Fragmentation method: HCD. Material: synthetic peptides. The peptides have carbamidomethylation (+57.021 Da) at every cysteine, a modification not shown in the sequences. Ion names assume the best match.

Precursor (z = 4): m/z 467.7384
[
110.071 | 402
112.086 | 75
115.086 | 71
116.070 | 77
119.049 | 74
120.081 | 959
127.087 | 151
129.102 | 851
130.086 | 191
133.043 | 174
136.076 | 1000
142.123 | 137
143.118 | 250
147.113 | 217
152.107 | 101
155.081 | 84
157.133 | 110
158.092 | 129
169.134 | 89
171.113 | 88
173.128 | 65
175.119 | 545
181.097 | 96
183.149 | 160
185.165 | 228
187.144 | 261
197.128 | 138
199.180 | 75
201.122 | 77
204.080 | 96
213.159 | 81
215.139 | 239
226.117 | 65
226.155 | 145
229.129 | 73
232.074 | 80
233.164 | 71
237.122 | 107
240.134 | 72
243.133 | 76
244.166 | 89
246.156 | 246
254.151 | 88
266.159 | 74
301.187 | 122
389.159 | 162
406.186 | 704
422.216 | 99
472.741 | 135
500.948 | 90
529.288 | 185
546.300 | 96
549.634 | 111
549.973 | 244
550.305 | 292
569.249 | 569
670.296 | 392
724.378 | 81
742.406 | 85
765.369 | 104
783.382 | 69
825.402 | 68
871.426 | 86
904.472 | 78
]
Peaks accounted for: 175.12 (y1), 246.16 (y2), 406.19 (y3), 569.25 (y4), 670.30 (y5), 783.38 (y6), 215.14 (b2), 158.09 (y1-NH3), 229.13 (y2-NH3), 389.16 (y3-NH3), 765.37 (y6-H2O), 197.13 (b2-H2O), 254.15 (b3-H2O), 187.14 (a2), 244.17 (a3), 143.12 (int(GL-CO)), 171.11 (int(GL)), 204.08 (int(CA-CO)), 232.07 (int(CA)), 266.16 (int(HK)), 110.07 (immonium H), 112.09 (immonium R-NH3), 120.08 (immonium F), 133.04 (immonium C(cam)), 136.08 (immonium Y)
Top hit: LTGLHKGCAFLTYCAR
Est. probability: 90%
Other contenders: nothing close
Mods: only the fixed ones
Formula: C82H130N24O22S2
Monoisotopic mass: 1866.9233 Da
Error: +0.6 ppm
Bond coverage: 7 of 15
Residues the ladder does not order: L1-T2, G3-F10